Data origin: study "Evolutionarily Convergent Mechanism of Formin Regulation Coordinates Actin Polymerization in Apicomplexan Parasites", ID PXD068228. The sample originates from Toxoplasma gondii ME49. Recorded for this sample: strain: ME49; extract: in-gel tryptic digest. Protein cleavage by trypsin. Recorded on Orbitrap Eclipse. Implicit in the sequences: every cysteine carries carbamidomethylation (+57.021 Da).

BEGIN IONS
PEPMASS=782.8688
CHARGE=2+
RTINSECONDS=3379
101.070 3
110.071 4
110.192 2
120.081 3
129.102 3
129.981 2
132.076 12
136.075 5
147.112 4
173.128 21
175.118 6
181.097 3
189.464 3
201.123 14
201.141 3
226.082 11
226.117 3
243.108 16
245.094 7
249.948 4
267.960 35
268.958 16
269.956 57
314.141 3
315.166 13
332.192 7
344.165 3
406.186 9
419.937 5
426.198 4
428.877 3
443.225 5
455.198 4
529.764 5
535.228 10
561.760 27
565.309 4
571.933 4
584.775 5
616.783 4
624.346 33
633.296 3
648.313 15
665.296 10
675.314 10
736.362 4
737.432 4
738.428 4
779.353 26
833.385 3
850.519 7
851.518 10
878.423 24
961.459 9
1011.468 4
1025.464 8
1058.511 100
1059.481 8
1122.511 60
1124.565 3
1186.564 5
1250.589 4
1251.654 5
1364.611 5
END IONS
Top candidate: SINQPM(+15.99)VMLEACR - near certain
Molecular formula: C63H109N19O21S3
Monoisotopic mass: 1563.7208 Da
Share of listed intensity explained: 52%
Backbone bonds with an ion: 10 of 12
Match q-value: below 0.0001
Taxon: Toxoplasma gondii
Residues the ladder does not order: S1-I2, A11-C12
Explained peaks:
ion	m/z
y9-CH4SO	1058.511
y9	1122.511
y9++	561.760
y6	779.353
y7	878.423
a2	173.128
y5	648.313
b2	201.123
b3	315.166
y4	535.228
y8-CH4SO	961.459
y3	406.186
y8	1025.464
y1	175.118
b4	443.225
y11	1364.611
y10-CH4SO	1186.564
y10-H2O++	616.783
b4-NH3	426.198
int. PM(+15.99)V	344.165
imm(Q)	101.070